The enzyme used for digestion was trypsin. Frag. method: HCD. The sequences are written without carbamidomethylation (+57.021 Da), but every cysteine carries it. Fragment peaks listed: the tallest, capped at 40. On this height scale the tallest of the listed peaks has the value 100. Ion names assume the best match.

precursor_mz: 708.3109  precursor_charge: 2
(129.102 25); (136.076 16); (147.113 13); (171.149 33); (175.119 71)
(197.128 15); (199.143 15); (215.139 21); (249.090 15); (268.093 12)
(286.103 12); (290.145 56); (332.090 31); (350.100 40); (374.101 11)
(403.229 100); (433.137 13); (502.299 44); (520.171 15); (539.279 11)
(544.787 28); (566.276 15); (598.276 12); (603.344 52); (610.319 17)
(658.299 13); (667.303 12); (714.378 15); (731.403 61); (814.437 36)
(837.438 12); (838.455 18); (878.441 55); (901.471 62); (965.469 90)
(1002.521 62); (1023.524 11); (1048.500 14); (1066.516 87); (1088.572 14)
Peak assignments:
175.119  y1+
249.090  int. M(+15.99)T
286.103  b3-CH4SO+
290.145  y2+
332.090  b3-H2O+
350.100  b3+
403.229  y3+
433.137  b4-H2O+
502.299  y4+
520.171  b5-H2O+
598.276  y10-H2O++
603.344  y5+
714.378  y6-NH3+
731.403  y6+
814.437  y7-CH4SO+
878.441  y7+
901.471  y8-CH4SO+
965.469  y8+
1002.521  y9-CH4SO+
1048.500  y9-H2O+
1066.516  y9+
Call: DSM(+15.99)TSM(+15.99)QTVLDR, probability 0.99
Modified residues: oxidation on M3 and oxidation on M6 | Monoisotopic mass: 1414.6068 Da | Precursor error: +0.3 ppm | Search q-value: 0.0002 | Observed mass: 1414.607 Da | Residues whose order the peaks leave open: D1-M3